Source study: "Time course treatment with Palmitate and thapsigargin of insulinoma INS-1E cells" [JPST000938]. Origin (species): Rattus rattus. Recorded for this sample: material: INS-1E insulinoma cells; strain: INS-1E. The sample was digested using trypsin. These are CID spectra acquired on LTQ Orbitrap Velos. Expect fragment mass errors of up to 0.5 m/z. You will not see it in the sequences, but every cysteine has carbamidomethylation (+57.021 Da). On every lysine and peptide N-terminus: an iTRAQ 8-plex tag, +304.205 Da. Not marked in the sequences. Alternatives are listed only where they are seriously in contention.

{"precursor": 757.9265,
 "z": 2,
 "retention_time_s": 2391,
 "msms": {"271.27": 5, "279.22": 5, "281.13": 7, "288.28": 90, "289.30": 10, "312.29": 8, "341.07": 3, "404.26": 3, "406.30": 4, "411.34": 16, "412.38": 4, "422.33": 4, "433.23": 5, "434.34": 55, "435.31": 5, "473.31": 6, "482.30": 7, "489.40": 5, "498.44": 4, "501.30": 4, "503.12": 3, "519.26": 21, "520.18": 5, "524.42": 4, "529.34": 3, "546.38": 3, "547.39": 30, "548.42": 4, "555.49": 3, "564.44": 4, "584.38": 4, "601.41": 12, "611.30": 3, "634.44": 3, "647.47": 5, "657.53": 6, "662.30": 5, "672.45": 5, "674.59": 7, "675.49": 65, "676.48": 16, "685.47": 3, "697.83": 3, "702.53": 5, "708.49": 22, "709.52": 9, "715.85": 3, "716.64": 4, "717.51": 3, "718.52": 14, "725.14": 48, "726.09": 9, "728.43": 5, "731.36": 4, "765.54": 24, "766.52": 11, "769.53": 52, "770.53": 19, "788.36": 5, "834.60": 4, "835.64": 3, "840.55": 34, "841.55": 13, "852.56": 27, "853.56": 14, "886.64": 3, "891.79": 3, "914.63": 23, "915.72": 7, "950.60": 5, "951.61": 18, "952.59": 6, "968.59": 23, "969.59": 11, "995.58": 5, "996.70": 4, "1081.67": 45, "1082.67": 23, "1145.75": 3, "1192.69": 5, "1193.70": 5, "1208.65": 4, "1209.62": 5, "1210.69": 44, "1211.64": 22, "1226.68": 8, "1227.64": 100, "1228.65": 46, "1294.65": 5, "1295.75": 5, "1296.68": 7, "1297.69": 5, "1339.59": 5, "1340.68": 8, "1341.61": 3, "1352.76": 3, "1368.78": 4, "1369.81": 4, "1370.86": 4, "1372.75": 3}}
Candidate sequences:
1. EIQAPAPTDIR: very strong, 99%
Mods: only the fixed ones; Formula: C59[13C]7H111N18[15N]O21; Monoisotopic mass: 1513.8407 Da; Precursor error: -1.5 ppm; Backbone bonds with an ion: 7 of 10; Residues whose order the peaks leave open: P7-D9, I10-R11
Peak identities: y2 = 288.28 | y5 = 601.41 | y6 = 672.45 | y7 = 769.53 | y8 = 840.55 | y9 = 968.59 | y10 = 1081.67 | b1 = 434.34 | b2 = 547.39 | b3 = 675.49 | b6 = 914.63 | b9 = 1227.64 | y2-NH3 = 271.27 | y5-NH3 = 584.38 | y9-H2O = 950.60 | y9-NH3 = 951.61 | b2-H2O = 529.34 | b3-H2O = 657.53 | b4-H2O = 728.43 | b9-H2O = 1209.62 | b9-NH3 = 1210.69 | a1 = 406.30 | a3 = 647.47 | a4 = 718.52 | a6 = 886.64 | b1 iso1 = 435.31 | b2 iso1 = 548.42 | b3 iso1 = 676.48 | y7 iso1 = 770.53 | y8 iso1 = 841.55 | b6 iso1 = 915.72 | y9-NH3 iso1 = 952.59 | y9 iso1 = 969.59 | y10 iso1 = 1082.67 | b9-NH3 iso1 = 1211.64 | b9 iso1 = 1228.65